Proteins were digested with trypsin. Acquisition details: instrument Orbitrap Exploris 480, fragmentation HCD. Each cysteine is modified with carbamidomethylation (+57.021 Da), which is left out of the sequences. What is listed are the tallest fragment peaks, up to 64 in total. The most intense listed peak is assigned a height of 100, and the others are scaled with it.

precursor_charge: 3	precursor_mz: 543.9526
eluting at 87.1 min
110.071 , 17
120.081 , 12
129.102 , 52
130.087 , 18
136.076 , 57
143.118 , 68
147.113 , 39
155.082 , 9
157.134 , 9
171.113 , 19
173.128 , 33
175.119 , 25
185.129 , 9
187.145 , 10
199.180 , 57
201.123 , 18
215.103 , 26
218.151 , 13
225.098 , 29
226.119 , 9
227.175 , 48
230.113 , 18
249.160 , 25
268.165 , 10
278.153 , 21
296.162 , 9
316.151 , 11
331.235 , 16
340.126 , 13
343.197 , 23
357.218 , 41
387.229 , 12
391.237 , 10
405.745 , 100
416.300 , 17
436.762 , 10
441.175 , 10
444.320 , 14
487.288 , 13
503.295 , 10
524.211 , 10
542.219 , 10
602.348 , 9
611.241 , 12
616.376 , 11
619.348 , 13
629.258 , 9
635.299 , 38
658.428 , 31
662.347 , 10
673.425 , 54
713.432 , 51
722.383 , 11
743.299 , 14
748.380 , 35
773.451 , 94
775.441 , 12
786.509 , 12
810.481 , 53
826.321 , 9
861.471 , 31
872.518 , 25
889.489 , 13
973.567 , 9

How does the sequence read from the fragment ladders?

The neutral mass calculated from the precursor m/z 543.9526 and charge 3+ is 1628.836 Da.

y ladder (C-terminus first), start = water + proton (19.018):
y1 147.113: +128.095 = K
y2 218.151: +71.038 = A
y3 331.235: +113.084 = L/I
y4 444.320: +113.085 = L/I
y6 673.425: +229.105 = a gap that could be Q + T
y7 786.509: +113.084 = L/I
Subtract the last y ion from the whole peptide (MH+): 843.33 = residues not identified by this step

The b series goes from the N-terminus, and its starting value is a proton (1.007):
b2 225.098: +224.091 = a gap that could be H + S
b3 340.126: +115.028 = D
b4 441.175: +101.049 = T
b5 542.219: +101.044 = T
b6 629.258: +87.039 = S
b7 743.299: +114.041 = N

The complement of y 786.509 lies 101.04 from b 743.299: T

These singly charged ions give only part of the sequence: [224.091 Da]DTTSNTL[229.105 Da]LLAK. L is written for L/I.

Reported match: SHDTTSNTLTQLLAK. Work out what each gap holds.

Gap 224.091 -> SH (224.091)
Gap 229.105 -> TQ (229.106)
Peptide mass: 1628.837 Da (calculated).

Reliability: almost certain
Fragment matches: 110.07 [imm(H)], 129.10 [y1-H2O], 130.09 [y1-NH3], 147.11 [y1], 201.12 [y2-NH3], 218.15 [y2], 225.10 [b2], 331.24 [y3], 340.13 [b3], 343.20 [int LTQ], 441.18 [b4], 444.32 [y4], 524.21 [b5-H2O], 542.22 [b5], 611.24 [b6-H2O], 629.26 [b6], 673.43 [y6], 743.30 [b7], 786.51 [y7]
Probably mixed in: AVQSLDKNGVDLLMK, charge 3, m/z 544.30; its peaks: 171.11 [b2], 278.15 [y2], 391.24 [y3], 619.35 [y5], 775.44 [y7], 889.49 [y8]